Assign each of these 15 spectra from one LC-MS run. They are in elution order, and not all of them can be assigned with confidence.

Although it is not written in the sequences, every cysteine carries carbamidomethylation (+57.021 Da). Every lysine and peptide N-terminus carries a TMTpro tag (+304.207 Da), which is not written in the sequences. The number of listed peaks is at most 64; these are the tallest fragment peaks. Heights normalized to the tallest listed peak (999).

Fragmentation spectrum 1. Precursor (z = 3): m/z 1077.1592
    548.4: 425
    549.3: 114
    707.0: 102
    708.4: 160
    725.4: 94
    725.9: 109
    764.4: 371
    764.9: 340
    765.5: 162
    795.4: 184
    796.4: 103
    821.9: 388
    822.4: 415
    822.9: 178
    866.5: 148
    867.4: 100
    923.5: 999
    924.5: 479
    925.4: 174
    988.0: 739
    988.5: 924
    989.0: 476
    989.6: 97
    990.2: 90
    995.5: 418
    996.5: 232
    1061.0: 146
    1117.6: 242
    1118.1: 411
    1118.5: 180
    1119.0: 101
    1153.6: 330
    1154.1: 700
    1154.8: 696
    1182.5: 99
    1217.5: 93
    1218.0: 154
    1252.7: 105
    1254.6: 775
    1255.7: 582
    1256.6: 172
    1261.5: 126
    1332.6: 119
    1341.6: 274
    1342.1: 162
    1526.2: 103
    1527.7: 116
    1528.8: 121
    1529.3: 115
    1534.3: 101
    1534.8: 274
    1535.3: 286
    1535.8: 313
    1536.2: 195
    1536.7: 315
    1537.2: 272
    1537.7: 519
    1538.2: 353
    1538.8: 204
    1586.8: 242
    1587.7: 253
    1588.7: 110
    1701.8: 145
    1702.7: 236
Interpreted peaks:
mz,ion
548.4,y2
549.3,y2 iso1
708.4,y3
764.9,b8++
795.4,y4
796.4,y4 iso1
822.4,b9++
866.5,y5
867.4,y5 iso1
988.5,b12++
995.5,y6
996.5,y6 iso1
1118.1,b15++
1153.6,y16++
1182.5,b16++
1218.0,b17++
1252.7,b18-H2O++
1254.6,y9
1255.7,y9 iso1
1261.5,b18++
1332.6,b19-H2O++
1341.6,b19++
1528.8,b8
1586.8,y12
1587.7,y12 iso1
1701.8,y13
Peptide: SQ[Deamidated]QCDGKDDCGDGSDEASCPK
Chance of being right: 35%
Runners-up: SQQ[Deamidated]CDGKDDCGDGSDEASCPK (prob. 35%); SQQCDGKDDCGDGSDEASCPK via the M+1 peak (prob. 5%)

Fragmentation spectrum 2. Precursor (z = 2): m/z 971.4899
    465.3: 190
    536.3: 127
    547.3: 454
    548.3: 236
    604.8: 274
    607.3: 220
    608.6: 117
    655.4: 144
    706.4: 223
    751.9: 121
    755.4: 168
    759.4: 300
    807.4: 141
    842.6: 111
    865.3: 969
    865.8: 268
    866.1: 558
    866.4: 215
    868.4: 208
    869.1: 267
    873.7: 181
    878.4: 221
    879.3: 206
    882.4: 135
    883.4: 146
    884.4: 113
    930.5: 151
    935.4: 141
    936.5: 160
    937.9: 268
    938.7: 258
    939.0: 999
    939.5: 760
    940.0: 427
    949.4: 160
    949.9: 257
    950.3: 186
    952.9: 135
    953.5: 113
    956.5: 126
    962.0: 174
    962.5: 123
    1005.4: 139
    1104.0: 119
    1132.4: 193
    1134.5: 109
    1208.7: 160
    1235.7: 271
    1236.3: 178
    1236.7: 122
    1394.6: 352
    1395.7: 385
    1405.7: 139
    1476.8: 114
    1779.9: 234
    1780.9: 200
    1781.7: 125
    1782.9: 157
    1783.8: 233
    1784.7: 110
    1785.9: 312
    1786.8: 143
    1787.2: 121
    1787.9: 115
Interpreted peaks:
mz,ion
465.3,b1
536.3,b2
547.3,y5
607.3,b3
706.4,b4
807.4,b5
936.5,b6
962.0,parent-H2O++
1005.4,y10
1134.5,y11
1235.7,y12
1394.6,b11
1395.7,b11 iso1
1405.7,y14
1476.8,y15
Peptide: CAAVTENATGDLATSR via the M+1 peak
Chance of being right: 90%

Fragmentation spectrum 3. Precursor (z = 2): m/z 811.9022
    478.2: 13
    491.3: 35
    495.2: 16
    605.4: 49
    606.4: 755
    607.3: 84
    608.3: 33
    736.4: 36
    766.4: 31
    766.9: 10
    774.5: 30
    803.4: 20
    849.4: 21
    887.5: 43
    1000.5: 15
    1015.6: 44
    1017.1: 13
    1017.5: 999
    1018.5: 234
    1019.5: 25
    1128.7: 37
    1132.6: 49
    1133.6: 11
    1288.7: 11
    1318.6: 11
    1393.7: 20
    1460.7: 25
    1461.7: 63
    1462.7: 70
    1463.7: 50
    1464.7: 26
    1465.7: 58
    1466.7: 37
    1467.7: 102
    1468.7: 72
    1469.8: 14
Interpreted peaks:
mz,ion
478.2,y3-NH3
491.3,b2
495.2,y3
606.4,b3
607.3,b3 iso1
608.3,y4
736.4,y5
774.5,b5
849.4,y6
887.5,b6
1000.5,y8-NH3
1015.6,b7
1017.5,y8
1018.5,y8 iso1
1128.7,b8
1132.6,y9
1133.6,y9 iso1
1288.7,b9
Peptide: GEDPALQICCR
Chance of being right: 99%

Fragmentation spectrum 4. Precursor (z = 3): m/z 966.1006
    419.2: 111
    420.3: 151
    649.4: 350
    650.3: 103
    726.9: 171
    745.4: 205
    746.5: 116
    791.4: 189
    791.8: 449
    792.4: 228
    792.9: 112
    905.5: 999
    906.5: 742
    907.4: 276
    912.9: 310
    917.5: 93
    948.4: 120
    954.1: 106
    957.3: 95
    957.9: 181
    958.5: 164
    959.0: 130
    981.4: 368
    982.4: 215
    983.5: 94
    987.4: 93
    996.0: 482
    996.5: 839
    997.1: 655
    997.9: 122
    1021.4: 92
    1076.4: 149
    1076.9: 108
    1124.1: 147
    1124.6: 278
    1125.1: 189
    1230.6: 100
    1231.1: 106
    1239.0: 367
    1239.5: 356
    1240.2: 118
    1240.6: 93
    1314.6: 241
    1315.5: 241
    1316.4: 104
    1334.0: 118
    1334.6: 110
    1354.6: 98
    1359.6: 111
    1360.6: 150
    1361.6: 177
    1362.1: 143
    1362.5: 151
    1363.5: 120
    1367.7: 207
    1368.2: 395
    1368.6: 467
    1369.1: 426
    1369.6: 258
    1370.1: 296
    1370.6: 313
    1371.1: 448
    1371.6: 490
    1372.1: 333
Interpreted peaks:
mz,ion
419.2,y3
420.3,b1
649.4,b3
650.3,b3 iso1
726.9,y9++
745.4,y6
746.5,y6 iso1
791.8,y10++
792.4,b4-NH3
905.5,y7
906.5,y7 iso1
957.9,y13++
981.4,b6
982.4,b6 iso1
996.0,b12++
1076.4,b13++
1124.1,y16++
1239.5,b16++
1314.6,b9
1315.5,b9 iso1
Peptide: DNDCGDMSDEKDCPTQPFR via the M+1 peak
Chance of being right: 85%

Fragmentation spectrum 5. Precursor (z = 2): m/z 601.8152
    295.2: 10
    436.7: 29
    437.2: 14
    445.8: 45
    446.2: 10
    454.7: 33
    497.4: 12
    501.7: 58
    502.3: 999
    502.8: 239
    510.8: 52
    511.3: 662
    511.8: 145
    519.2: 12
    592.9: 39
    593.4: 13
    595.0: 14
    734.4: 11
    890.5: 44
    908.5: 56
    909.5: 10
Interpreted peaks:
mz,ion
295.2,y2
592.9,parent-H2O++
734.4,b4
890.5,b6-H2O
908.5,b6
909.5,b6 iso1
Peptide: DVSQSSIY
Chance of being right: 75%

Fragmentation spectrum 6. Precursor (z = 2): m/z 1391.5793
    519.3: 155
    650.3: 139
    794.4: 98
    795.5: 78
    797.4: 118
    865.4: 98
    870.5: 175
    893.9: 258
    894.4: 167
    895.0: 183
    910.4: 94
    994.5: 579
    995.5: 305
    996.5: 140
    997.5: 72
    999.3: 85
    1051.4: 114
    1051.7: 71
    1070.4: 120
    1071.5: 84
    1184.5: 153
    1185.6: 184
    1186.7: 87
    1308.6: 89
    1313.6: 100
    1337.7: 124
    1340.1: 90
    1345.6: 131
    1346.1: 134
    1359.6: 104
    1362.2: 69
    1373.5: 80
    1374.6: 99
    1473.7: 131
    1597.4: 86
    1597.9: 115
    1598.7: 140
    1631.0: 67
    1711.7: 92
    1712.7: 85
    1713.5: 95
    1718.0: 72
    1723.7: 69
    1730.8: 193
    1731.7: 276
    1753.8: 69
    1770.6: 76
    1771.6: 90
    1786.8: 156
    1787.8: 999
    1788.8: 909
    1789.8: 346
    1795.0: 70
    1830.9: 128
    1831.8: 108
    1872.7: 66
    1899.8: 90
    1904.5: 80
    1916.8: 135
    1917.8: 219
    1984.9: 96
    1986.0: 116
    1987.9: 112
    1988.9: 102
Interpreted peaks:
mz,ion
519.3,y4
650.3,y5
794.4,b5
797.4,y6
865.4,b6
894.4,y14++
910.4,y7
994.5,b7
995.5,b7 iso1
1051.7,b8
1070.4,y8
1071.5,y8 iso1
1184.5,y9
1308.6,b10
1313.6,y10
1473.7,y11
1711.7,b13
1730.8,y13
1770.6,y14-NH3
1771.6,y14-NH3 iso1
1787.8,y14
1788.8,y14 iso1
1899.8,y15-NH3
1916.8,y15
1984.9,b15
1986.0,b15 iso1
1987.9,y16
1988.9,y16 iso1
Peptide: AGSNCAEGPCCENCLFMSQER via the M+1 peak
Chance of being right: 99%

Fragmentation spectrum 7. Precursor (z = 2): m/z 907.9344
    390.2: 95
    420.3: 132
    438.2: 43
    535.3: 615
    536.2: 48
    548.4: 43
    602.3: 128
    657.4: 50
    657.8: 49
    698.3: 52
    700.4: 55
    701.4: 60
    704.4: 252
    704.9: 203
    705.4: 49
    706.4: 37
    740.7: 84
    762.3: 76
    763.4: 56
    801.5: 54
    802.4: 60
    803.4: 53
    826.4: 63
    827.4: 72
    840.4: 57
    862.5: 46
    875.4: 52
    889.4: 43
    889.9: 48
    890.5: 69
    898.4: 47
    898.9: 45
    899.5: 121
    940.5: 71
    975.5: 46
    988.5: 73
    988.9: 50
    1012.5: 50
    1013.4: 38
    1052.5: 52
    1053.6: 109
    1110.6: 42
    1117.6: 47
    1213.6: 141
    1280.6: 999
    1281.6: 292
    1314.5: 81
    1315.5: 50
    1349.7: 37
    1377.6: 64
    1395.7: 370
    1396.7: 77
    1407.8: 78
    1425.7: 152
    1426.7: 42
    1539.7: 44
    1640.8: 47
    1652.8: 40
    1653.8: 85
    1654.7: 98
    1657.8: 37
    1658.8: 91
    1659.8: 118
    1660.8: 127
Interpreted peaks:
mz,ion
390.2,y3
420.3,b1
438.2,y7++
535.3,b2
536.2,b2 iso1
602.3,y5
698.3,b3
762.3,y6
827.4,b4
875.4,y7
898.9,parent-H2O++
940.5,b5
988.5,y8
1053.6,b6
1117.6,y9
1213.6,b7
1280.6,y10
1281.6,y10 iso1
1377.6,y11-H2O
1395.7,y11
1396.7,y11 iso1
1425.7,b9
1426.7,b9 iso1
1539.7,b10
1640.8,b11
Peptide: DN[Deamidated]YELLCPDNTR
Chance of being right: 99%

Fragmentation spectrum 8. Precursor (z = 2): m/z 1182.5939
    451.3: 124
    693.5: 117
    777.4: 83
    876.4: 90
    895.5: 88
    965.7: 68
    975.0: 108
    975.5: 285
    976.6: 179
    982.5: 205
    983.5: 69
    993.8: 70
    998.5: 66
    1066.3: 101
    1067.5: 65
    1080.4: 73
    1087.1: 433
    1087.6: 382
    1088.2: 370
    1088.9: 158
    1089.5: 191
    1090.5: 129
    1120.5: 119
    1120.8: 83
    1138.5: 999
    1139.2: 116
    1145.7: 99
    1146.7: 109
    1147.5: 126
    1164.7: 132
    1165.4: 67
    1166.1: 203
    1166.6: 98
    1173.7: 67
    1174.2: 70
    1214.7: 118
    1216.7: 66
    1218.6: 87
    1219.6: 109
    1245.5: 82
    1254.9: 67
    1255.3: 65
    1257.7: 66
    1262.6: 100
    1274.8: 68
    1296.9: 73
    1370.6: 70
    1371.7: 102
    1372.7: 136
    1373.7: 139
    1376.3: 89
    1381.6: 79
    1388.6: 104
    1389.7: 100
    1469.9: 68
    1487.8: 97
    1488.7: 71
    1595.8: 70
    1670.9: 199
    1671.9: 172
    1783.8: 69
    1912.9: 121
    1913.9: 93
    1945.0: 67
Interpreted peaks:
mz,ion
451.3,y1
693.5,y3
777.4,b4
876.4,b5
895.5,y5
975.5,b6
976.6,b6 iso1
982.5,y6
983.5,y6 iso1
1089.5,b7
1090.5,b7 iso1
1145.7,y7
1218.6,b8
1257.7,y8-NH3
1274.8,y8
1370.6,y9-H2O
1371.7,y9-NH3
1381.6,b9
1388.6,y9
1389.7,y9 iso1
1469.9,y10-H2O
1487.8,y10
1488.7,y10 iso1
1670.9,b12
1671.9,b12 iso1
1783.8,b13
1912.9,b14
1913.9,b14 iso1
Peptide: DNENVVNEYSSDLEK via the M+1 peak
Chance of being right: 85%

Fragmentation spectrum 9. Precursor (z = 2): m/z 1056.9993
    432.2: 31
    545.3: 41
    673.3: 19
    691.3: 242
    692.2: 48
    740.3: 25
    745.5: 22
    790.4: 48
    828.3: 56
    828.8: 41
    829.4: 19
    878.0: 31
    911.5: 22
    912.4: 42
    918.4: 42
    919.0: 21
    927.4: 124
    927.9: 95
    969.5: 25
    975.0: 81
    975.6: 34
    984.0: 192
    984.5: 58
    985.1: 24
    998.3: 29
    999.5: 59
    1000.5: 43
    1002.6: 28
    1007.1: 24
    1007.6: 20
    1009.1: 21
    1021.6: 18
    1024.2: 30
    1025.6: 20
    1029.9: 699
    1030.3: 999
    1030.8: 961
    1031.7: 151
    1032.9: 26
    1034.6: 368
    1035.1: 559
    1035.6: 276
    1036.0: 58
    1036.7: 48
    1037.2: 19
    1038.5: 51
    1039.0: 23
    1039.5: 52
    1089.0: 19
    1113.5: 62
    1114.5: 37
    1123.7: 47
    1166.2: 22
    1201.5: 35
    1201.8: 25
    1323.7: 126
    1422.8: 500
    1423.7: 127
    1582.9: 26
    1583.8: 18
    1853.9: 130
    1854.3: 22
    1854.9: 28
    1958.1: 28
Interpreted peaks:
mz,ion
673.3,y6-H2O
691.3,y6
692.2,y6 iso1
740.3,b4
790.4,y7
912.4,b6
999.5,b7
1038.5,b8-H2O
1113.5,b9
1114.5,b9 iso1
1201.5,y12
1323.7,b11
1422.8,b12
1423.7,b12 iso1
1582.9,b13
1583.8,b13 iso1
1853.9,b16
Peptide: STCSGDSGGPLVCDGVLQ
Chance of being right: 90%
Specificity: one end was not made by the enzyme

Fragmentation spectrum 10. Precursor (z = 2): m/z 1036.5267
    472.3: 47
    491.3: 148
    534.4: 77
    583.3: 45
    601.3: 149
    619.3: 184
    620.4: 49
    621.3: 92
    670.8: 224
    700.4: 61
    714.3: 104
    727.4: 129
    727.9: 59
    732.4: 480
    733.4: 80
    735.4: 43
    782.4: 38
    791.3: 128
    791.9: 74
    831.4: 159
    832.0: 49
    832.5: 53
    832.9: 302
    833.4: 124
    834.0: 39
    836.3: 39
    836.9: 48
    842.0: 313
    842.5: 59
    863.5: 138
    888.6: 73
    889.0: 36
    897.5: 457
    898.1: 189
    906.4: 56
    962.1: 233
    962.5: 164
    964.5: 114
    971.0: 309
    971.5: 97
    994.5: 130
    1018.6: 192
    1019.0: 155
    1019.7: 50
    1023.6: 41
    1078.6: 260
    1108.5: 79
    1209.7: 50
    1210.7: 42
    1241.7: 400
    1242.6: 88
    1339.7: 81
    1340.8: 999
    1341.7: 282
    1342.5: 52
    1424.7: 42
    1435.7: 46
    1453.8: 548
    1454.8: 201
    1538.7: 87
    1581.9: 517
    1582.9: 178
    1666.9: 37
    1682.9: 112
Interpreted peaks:
mz,ion
491.3,y4
534.4,b2
601.3,y5-H2O
619.3,y5
714.3,y6-H2O
732.4,y6
733.4,y6 iso1
735.4,b5
831.4,y7
863.5,b6
964.5,b7
994.5,y8
1078.6,b8
1108.5,y9
1209.7,y10
1210.7,y10 iso1
1241.7,b9
1242.6,b9 iso1
1340.8,b10
1341.7,b10 iso1
1424.7,y12
1435.7,b11-H2O
1453.8,b11
1454.8,b11 iso1
1538.7,y14
1581.9,b12
1582.9,b12 iso1
1666.9,y15
1682.9,b13
Peptide: TQGGSQTNYVLQTEEL
Chance of being right: 99%
Specificity: one end was not made by the enzyme

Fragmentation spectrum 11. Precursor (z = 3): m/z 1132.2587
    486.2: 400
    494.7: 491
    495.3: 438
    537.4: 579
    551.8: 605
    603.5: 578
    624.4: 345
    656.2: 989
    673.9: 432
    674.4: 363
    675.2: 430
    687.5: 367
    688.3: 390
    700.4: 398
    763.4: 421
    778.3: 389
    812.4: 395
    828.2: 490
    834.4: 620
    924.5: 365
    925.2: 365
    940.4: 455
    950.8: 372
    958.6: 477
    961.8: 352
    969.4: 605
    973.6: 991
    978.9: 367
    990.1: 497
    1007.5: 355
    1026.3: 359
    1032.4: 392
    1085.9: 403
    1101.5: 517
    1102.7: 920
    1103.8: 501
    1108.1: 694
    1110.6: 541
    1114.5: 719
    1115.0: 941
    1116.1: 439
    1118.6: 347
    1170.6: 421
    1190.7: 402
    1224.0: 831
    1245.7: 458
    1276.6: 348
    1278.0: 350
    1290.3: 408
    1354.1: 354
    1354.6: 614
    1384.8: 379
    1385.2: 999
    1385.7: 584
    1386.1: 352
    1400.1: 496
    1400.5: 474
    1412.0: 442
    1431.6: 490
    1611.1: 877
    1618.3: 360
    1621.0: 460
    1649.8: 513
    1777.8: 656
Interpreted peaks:
mz,ion
763.4,b4
834.4,b5
924.5,y16++
1102.7,y7
1103.8,y7 iso1
1276.6,y9
1431.6,y27++
Peptide: EVTEAATVVAAAEAGAGEDASSPPAKTER via the M+1 peak
Chance of being right: 35%

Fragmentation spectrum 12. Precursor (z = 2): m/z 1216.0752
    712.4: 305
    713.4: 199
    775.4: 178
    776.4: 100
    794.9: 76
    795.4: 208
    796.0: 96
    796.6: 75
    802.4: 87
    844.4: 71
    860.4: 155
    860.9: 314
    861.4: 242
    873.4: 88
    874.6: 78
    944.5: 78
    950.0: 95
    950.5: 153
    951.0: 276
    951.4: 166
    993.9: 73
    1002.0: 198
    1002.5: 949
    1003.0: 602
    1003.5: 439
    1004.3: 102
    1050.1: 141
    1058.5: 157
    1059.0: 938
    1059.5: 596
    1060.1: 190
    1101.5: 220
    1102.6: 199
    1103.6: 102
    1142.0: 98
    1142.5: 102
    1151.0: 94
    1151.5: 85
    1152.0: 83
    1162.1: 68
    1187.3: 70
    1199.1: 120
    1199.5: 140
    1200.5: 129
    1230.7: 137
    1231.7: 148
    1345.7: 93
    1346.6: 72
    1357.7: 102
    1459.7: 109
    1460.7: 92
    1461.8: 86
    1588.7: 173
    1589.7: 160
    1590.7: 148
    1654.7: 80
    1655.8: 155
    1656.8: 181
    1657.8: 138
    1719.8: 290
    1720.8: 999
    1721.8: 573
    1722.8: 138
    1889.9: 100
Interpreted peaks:
mz,ion
712.4,y7
794.9,b11++
802.4,b4
860.4,b12++
873.4,b5
944.5,b14++
1002.0,b15++
1002.5,b6
1058.5,b16++
1101.5,b7
1230.7,b8
1459.7,b10
1460.7,b10 iso1
1588.7,b11
1589.7,b11 iso1
1719.8,b12
Peptide: SHCLAEVENDEMPADLPSL
Chance of being right: 50%
Runners-up: SHCIAEVENDEMPADLPSL (prob. 50%)
I/L variants: identical fragment masses.

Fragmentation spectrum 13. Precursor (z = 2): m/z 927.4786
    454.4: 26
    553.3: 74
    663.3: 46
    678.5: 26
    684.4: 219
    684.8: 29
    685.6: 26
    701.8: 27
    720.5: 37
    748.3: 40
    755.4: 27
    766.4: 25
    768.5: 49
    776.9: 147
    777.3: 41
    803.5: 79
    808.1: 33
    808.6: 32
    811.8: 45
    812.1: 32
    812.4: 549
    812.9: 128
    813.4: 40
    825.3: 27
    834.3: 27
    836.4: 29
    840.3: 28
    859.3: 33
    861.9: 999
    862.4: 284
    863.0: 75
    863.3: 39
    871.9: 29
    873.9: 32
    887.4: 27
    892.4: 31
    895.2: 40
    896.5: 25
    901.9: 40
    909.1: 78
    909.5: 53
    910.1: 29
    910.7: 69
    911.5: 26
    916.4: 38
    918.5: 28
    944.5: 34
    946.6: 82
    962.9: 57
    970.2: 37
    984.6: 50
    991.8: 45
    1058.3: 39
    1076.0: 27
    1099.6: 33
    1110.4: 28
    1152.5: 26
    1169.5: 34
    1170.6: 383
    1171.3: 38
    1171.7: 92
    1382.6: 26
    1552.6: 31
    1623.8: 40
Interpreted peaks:
mz,ion
454.4,y5-H2O
684.4,b3 or y7
755.4,y8
918.5,parent-H2O++
984.6,b6
1099.6,b7
1170.6,y12
1382.6,b10
1623.8,b13
Peptide: SYETAQDAPDGLAVL
Chance of being right: 90%
Specificity: one end was not made by the enzyme

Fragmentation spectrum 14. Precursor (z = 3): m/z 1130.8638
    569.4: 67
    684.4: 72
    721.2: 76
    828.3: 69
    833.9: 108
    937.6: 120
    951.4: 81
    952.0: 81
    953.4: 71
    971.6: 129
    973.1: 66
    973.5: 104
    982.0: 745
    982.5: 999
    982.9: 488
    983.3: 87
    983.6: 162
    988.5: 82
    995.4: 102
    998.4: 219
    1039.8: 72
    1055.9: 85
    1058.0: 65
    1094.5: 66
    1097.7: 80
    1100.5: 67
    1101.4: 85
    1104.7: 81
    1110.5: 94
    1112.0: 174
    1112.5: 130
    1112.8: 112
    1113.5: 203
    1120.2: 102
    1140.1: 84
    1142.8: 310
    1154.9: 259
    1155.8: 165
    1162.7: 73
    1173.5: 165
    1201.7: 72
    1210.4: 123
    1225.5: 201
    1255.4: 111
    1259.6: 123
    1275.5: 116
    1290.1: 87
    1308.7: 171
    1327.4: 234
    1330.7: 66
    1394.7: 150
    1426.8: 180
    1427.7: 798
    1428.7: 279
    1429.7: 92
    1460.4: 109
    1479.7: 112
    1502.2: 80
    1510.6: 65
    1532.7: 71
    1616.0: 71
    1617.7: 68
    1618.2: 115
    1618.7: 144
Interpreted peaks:
mz,ion
721.2,b4
833.9,y13++
973.5,y16-H2O++
982.5,y16++
988.5,y8
998.4,b15++
1039.8,y17++
1055.9,b16++
1094.5,b7-H2O
1100.5,y9-NH3
1112.5,b7
1140.1,y19++
1225.5,b8
1426.8,y24-H2O++
1427.7,b10
1428.7,b10 iso1
1510.6,y12
Peptide: ESTVFEDLSDPAERDN[Deamidated]YELLCPDNTR
Chance of being right: 55%
Runners-up: ESTVFEDLSDPAERDNYELLCPDNTR via the M+1 peak (prob. 15%); ESTVFEDLSDPAERDNYELLCPDN[Deamidated]TR (prob. 10%)

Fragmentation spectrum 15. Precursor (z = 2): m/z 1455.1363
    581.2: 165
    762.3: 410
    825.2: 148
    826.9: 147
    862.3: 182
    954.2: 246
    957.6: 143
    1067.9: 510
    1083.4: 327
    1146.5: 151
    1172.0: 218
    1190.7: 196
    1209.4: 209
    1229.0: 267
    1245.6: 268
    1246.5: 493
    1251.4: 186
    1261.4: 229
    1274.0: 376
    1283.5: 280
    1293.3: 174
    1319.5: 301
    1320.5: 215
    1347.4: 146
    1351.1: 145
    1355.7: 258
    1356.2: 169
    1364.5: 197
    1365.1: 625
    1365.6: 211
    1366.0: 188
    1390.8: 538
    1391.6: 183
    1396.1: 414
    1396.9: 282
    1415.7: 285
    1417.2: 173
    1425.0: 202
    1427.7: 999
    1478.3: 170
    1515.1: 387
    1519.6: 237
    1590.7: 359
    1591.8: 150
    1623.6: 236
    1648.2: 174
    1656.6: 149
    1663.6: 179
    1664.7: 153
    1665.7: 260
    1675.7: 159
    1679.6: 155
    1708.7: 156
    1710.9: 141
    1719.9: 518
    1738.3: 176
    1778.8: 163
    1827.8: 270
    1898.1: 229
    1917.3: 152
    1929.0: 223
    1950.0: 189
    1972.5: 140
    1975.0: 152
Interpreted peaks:
mz,ion
762.3,y7
1083.4,b6
1246.5,b7
1319.5,y12
1320.5,y12 iso1
1519.6,y14
1590.7,b11
1591.8,b11 iso1
1663.6,y16
1664.7,y16 iso1
1719.9,b12
Peptide: EVYEEEYGSSLEDDVVGDTSGYY
Chance of being right: 90%
Specificity: one end was not made by the enzyme

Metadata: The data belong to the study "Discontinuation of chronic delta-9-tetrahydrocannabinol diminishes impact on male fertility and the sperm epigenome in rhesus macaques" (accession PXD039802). Organism: Macaca mulatta. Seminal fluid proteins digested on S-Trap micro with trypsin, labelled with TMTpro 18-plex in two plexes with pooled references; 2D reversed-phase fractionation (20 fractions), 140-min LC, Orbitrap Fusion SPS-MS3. Recorded for this sample: run type: fraction series; material: seminal fluid; mixed conditions: pre-THC, moderate THC, heavy THC and post-discontinuation samples plus pooled reference. Enzyme used for proteolysis: trypsin. Instrument for these spectra: Orbitrap Fusion. MS2 resolution: low (0.5 m/z tolerance).